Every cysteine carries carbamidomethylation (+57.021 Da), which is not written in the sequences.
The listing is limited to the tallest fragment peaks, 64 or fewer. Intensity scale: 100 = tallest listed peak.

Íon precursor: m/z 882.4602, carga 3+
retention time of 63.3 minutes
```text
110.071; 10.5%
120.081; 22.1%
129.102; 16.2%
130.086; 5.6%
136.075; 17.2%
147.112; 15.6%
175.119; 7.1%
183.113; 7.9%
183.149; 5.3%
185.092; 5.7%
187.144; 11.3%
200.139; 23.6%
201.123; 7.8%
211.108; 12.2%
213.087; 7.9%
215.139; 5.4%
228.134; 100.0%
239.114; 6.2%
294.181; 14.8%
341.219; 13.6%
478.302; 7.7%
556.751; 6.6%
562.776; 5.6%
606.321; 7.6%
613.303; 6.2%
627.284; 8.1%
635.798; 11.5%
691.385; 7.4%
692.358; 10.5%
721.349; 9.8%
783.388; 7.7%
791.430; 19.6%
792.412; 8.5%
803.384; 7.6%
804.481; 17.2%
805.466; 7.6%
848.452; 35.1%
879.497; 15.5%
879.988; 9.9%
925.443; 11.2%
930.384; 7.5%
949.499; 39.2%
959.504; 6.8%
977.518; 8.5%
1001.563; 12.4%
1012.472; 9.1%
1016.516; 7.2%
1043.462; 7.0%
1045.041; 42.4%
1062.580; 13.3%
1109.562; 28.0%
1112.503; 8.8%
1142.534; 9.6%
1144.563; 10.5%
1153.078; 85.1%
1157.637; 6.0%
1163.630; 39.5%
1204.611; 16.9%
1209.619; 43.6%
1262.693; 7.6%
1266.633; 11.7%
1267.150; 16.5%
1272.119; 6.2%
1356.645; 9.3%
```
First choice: INISEGNCPERIVTITGPTDAIFK
Reliability: 99%
PTMs: only the fixed ones
Formula: C115H189N31O38S
Calculated monoisotopic mass: 2644.3531 Da
Error: +2.2 ppm
Observed mass: 2644.359 Da
Order not shown by the fragments: G6-N7, P9-R11, P18-D20, A21-I22
Peak identities: 147.112 y1; 294.181 y2; 478.302 y4; 791.430 y7; 848.452 y8; 949.499 y9; 1062.580 y10; 1163.630 y11; 1262.693 y12; 879.497 y16^2; 959.504 y17^2; 1045.041 y19^2; 1109.562 y20^2; 1153.078 y21^2; 1209.619 y22^2; 1266.633 y23^2; 228.134 b2; 341.219 b3; 635.798 b11^2; 129.102 y1-18; 130.086 y1-17; 1144.563 y21-17^2; 211.108 b2-17; 627.284 b11-17^2; 783.388 b14-18^2; 200.139 a2; 183.113 int IS-18; 187.144 int TI-28; 201.123 int IS; 215.139 int TI; 120.081 imm(F)

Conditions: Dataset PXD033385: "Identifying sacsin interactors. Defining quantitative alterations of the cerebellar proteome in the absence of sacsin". Organisms in this study: Homo sapiens and Mus musculus. Experimental condition: strain: C57BL/6; material: cerebellum; genotype: wild type; extract: whole tissue lysate (8 M urea); method: Orbitrap Exploris 480. Digestion: trypsin. Fragment ions were generated by HCD.